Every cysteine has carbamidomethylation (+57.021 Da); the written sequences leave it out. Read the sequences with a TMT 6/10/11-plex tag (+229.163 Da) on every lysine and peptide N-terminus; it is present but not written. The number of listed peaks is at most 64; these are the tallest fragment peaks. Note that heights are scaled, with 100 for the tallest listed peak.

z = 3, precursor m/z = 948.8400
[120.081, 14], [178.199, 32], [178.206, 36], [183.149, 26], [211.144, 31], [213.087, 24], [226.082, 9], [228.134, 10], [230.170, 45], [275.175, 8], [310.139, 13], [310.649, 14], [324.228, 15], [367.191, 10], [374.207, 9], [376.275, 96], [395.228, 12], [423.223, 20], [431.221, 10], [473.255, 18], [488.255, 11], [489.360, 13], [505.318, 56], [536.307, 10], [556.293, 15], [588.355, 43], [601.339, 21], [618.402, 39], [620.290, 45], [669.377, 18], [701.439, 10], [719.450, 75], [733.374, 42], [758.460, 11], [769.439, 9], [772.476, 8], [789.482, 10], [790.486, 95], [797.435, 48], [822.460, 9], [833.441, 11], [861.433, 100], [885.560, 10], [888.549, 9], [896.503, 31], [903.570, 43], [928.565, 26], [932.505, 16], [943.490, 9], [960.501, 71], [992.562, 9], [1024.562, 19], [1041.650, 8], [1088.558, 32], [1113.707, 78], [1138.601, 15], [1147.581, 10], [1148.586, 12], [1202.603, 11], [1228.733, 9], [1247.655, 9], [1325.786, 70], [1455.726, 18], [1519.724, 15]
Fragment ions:
- 376.275: y1 +K
- 505.318: y2 +E
- 618.402: y3 +L
- 719.450: y4 +T
- 790.486: y5 +A
- 903.570: y6 +L
- 1113.707: y8 +PL
- 1228.733: y9 +D
- 1325.786: y10 +P
- 473.255: b2 +DQ
- 620.290: b3 +M[Oxidation]
- 733.374: b4 +L
- 861.433: b5 +Q
- 960.501: b6 +V
- 1088.558: b7 +Q
- 1202.603: b8 +N
- 1519.724: b11 +STE
- 701.439: y4-H2O
- 772.476: y5-H2O
- 885.560: y6-H2O
- 769.439: y12-H2O++
- 556.293: b3-CH4SO
- 669.377: b4-CH4SO
- 797.435: b5-CH4SO
- 896.503: b6-CH4SO
- 1024.562: b7-CH4SO
- 1138.601: b8-CH4SO
- 1455.726: b11-CH4SO
- 833.441: a5
- 932.505: a6
- 183.149: internal-PL-CO
- 211.144: internal-PL
- 213.087: internal-PD
- 228.134: internal-QV
- 310.139: internal-PDP
- 324.228: internal-PLL
- 423.223: internal-PDPL
- 488.255: internal-M[Oxidation]LQV
- 536.307: internal-PDPLL
- 230.170: intact tag
Best candidate: DQM[Oxidation]LQVQNSTEPDPLLATLEK
Confidence: almost certain
Elemental formula: C117[13C]8H208N28[15N]2O42S
Precursor mass error: -0.4 ppm
Share of listed intensity explained: 79%
Backbone bonds with an ion: 16 of 20
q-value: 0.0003
From protein: Serine/threonine-protein phosphatase 6 regulatory subunit 3 (Ppp6r3, Q922D4)
Taxon: Mus musculus
Measured neutral mass: 2843.498 Da
Residues whose order the peaks leave open: D1-Q2, S9-E11, P14-L15

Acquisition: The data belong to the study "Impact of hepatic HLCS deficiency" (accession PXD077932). Derived from Mus musculus. Experimental condition: run type: fraction series; material: liver; genotype: Hlcs floxed; time: 24 h fasted; tmt mix: eGFP-injected control and iCre-injected Hlcs liver knockout; fraction: 15. The digest was prepared with trypsin. Instrument: Orbitrap Fusion Lumos; fragmentation: HCD.